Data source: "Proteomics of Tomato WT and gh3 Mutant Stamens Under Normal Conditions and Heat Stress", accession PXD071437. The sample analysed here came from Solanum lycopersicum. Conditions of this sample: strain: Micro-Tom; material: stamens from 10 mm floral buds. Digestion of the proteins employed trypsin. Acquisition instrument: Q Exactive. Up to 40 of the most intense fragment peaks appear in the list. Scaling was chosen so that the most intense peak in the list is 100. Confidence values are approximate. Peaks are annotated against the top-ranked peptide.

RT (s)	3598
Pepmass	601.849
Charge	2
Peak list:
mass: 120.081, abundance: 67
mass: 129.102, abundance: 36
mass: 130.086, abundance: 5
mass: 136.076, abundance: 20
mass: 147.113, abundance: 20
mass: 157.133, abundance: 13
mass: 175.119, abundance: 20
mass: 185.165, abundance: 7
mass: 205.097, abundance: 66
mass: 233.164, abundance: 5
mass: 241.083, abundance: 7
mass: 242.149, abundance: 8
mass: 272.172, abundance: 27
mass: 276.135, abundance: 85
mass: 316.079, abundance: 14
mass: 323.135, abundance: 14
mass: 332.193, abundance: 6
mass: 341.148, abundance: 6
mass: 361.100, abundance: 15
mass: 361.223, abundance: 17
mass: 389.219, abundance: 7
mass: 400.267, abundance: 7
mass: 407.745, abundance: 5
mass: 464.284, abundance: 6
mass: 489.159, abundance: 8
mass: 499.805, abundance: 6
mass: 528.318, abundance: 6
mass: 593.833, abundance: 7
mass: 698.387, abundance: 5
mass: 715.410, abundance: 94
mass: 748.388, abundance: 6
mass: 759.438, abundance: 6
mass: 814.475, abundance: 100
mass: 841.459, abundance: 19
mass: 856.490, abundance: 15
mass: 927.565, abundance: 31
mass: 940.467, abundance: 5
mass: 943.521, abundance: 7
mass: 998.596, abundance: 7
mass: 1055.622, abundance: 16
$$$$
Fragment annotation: 120.081 immonium F, 175.119 y1, 205.097 b2, 242.149 internal GAL, 272.172 y2, 276.135 b3, 361.223 a4, 389.219 b4, 400.267 y3, 407.745 y7^2, 464.284 y8^2, 499.805 y9^2, 528.318 y10^2, 698.387 y6-NH3, 715.410 y6, 814.475 y7, 927.565 y8, 998.596 y9, 1055.622 y10
Suggested sequence: FGALVDSLKPR (0.99)
Formula: C55H91N15O15
Bonds covered: 8 of 10
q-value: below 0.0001
Order not fixed by the main ion series: D6-L8